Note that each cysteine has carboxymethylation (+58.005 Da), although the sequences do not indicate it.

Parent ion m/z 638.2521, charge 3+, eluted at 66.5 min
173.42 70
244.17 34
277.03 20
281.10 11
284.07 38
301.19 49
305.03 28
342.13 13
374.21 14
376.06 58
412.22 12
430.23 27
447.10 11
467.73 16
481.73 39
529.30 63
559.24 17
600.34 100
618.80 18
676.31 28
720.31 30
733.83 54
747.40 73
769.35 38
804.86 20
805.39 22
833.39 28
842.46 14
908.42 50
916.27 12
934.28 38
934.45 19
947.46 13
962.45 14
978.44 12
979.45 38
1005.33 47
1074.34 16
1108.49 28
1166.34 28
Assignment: no confident match
Neutral mass: 1911.734 Da

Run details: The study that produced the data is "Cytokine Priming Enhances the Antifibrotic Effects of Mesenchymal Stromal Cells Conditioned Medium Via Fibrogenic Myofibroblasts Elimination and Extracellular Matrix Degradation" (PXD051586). The sample under study is from Homo sapiens. The sample: strain: adipose-derived mesenchymal stromal cells; material: conditioned medium; treatment: none (resting); extract: proteins retained on 3 kDa filter. Digest: trypsin. Measured on Orbitrap Fusion.